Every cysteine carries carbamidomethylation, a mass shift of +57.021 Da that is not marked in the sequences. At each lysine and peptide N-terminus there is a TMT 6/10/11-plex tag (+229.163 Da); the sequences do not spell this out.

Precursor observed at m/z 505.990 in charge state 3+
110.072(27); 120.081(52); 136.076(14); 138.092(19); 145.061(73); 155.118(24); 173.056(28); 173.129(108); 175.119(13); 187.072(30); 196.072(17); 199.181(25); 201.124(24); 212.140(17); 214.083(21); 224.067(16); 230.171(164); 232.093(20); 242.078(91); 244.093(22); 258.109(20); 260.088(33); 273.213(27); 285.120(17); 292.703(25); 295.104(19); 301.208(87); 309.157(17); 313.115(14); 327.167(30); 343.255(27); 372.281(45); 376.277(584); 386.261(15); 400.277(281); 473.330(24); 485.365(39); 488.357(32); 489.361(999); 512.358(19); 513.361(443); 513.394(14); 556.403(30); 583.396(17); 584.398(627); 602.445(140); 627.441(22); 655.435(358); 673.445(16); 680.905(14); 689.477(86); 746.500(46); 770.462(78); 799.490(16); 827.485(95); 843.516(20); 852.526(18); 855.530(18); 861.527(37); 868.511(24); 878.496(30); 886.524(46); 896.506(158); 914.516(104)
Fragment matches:
376.277	y1
489.361	y2
602.445	y3
689.477	y4
746.500	y5
861.527	y6
301.208	b1
400.277	b2
513.361	b3
584.398	b4
655.435	b5
770.462	b6
827.485	b7
914.516	b8
843.516	y6-H2O
896.506	b8-H2O
273.213	a1
372.281	a2
485.365	a3
556.403	a4
627.441	a5
799.490	a7
886.524	a8
145.061	internal GS
173.056	internal N(deam)G
173.129	internal SI-CO
187.072	internal AN(deam)
201.124	internal SI
242.078	internal N(deam)GS-H2O
244.093	internal AN(deam)G
258.109	internal AAN(deam)
260.088	internal N(deam)GS
230.171	intact tag
Leading candidate: AVLAAN(deam)GSILK
Match confidence: secure, 99%
Other contenders: -
Modifications: deamidation on N6; Molecular formula: C63[13C]8H124N14[15N]2O19; Share of listed intensity explained: 88%; Cleavages seen: 10 of 10; Measured neutral mass: 1514.948 Da; Stretches of unproven order: none

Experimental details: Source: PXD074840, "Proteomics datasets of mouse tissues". organism=Mus musculus. Sample details: strain: C57BL/6N; sex: male and female mixed in TMT set. Enzyme used for proteolysis: trypsin. MS instrument: Orbitrap Exploris 240 | fragmentation: HCD.